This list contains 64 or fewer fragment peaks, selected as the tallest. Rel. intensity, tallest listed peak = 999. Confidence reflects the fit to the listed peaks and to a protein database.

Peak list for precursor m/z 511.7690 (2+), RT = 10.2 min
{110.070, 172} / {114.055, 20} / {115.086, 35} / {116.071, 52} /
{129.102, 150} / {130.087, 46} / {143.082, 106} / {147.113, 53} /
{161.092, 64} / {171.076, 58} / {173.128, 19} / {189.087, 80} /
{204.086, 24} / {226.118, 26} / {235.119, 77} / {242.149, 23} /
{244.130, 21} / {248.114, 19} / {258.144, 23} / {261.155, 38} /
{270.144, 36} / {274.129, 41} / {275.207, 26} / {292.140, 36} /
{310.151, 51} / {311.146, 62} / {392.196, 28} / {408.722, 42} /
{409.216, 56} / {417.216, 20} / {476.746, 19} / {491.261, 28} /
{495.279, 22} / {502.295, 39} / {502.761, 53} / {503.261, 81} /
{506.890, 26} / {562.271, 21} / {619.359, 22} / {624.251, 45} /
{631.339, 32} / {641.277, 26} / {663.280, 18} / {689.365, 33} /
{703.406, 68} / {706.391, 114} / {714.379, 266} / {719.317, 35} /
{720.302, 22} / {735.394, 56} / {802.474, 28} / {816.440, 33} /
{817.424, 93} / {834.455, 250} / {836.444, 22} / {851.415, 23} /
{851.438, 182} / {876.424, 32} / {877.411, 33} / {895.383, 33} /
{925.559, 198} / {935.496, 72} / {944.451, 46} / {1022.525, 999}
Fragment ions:
147.113,y1
261.155,y2
392.196,y3
491.261,y4
619.359,y5
706.391,y6
834.455,y7
935.496,y8
189.087,b2
631.339,b6
876.424,b8
129.102,y1-H2O
130.087,y1-NH3
244.130,y2-NH3
689.365,y6-NH3
816.440,y7-H2O
817.424,y7-NH3
408.722,y7-H2O++
409.216,y7-NH3++
171.076,b2-H2O
161.092,a2
502.761,p-H2O++
1022.525,p
Top candidate: STQSKVMNK 99%
Molecular formula: C41H75N13O15S
Calculated mass: 1021.5226 Da
Precursor error: +0.8 ppm
Matched intensity: 52%
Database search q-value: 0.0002
Protein's organism: Homo sapiens

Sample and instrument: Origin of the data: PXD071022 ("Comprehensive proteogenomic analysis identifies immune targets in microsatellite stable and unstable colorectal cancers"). Material from Homo sapiens was analysed. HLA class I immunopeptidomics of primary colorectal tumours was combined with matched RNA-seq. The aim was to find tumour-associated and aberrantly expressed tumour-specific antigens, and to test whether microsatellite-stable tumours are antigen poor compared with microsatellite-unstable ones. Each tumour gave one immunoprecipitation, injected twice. Experimental condition: material: primary tumor tissue (colon); clinical group: colorectal adenocarcinoma; extract: HLA class I peptides (W6/32 immunoprecipitation). Take into account that no protease digestion was applied to these peptides. Tandem mass spectra were obtained on Orbitrap Ascend.